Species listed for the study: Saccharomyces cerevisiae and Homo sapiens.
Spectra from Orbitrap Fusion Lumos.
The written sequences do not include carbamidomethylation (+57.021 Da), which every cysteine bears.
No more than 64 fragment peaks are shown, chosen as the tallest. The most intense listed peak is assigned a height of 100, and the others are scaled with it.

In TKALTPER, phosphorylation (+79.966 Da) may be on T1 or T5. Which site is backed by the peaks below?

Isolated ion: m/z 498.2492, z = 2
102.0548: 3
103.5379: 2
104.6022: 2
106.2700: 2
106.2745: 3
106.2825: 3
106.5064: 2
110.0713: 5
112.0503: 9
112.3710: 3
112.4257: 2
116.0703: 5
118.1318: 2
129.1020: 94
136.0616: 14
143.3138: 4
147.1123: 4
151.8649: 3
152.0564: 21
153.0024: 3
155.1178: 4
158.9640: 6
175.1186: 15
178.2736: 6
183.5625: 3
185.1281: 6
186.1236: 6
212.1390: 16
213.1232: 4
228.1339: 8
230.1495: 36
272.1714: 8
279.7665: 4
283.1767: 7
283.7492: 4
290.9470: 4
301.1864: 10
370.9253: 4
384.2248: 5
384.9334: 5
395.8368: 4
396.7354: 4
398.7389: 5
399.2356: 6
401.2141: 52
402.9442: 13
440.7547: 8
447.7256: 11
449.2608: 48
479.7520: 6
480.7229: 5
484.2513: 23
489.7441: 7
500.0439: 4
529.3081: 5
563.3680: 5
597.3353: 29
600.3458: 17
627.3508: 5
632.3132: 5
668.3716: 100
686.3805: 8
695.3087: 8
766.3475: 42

b2 at 230.1495, y7++ at 447.7256 and y6 at 766.3475 can be explained by T5 but not by T1. The site is T5: TKALT[+79.9663]PER.

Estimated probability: 99%
Ions assigned: 102.05 [imm E], 175.12 [y1], 185.13 [internal-AL], 212.14 [b2-H2O], 213.12 [b2-NH3], 230.15 [b2], 283.18 [b3-H2O], 301.19 [b3], 398.74 [y7-H3PO4++], 401.21 [y3], 447.73 [y7++], 449.26 [parent-H3PO4++], 484.25 [y4-H3PO4], 597.34 [y5-H3PO4], 668.37 [y6-H3PO4], 695.31 [y5], 766.35 [y6]